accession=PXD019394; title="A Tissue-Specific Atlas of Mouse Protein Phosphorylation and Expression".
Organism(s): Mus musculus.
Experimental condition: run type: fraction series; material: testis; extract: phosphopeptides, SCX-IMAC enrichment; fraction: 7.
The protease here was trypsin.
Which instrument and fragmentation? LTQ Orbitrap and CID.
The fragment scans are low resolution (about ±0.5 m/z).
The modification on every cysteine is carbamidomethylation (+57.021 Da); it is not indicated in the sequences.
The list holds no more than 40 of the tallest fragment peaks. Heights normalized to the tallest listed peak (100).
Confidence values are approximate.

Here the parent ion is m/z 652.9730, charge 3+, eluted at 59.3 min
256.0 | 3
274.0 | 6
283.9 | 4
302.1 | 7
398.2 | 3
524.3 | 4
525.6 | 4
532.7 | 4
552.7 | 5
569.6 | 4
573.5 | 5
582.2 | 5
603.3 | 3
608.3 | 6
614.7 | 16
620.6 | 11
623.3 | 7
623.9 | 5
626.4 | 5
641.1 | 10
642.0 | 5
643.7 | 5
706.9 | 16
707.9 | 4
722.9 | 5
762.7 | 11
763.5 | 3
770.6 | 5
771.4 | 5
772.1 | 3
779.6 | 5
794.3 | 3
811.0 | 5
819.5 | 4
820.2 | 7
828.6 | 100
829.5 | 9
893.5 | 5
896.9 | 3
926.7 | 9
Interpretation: DWNES[+79.9663]PVRVWVNTFK - 99%
Formula: C87H126N23O27P; Calculated mass: 1955.8931 Da; Precursor error: +2.1 ppm; Protein: Unconventional myosin-IXa (Myo9a, Q8C170); Location: 1946-1960; Species: Mus musculus; Observed mass: 1955.897 Da; Residues whose order the peaks leave open: D1-W2, P6-V7, V11-K15
Assigned peaks:
256.0 | 3 ?
274.0 | 6 a2
283.9 | 4 ?
302.1 | 7 b2
398.2 | 3 ?
524.3 | 4 ?
525.6 | 4 y8(2+)
532.7 | 4 b8(2+)
552.7 | 5 ?
569.6 | 4 ?
573.5 | 5 ?
582.2 | 5 ?
603.3 | 3 ?
608.3 | 6 y5
614.7 | 16 y14(3+) or y10-H2O(2+)
620.6 | 11 parent-H3PO4(3+)
623.3 | 7 y10(2+)
623.9 | 5 ?
626.4 | 5 b10-H3PO4(2+)
641.1 | 10 ?
642.0 | 5 ?
643.7 | 5 ?
706.9 | 16 y11(2+)
707.9 | 4 ?
722.9 | 5 ?
762.7 | 11 y12-H2O(2+) or y12-NH3(2+)
763.5 | 3 ?
770.6 | 5 ?
771.4 | 5 y12(2+)
772.1 | 3 ?
779.6 | 5 y13-H3PO4(2+)
794.3 | 3 y6
811.0 | 5 ?
819.5 | 4 ?
820.2 | 7 ?
828.6 | 100 y13(2+)
829.5 | 9 ?
893.5 | 5 y7
896.9 | 3 ?
926.7 | 9 ?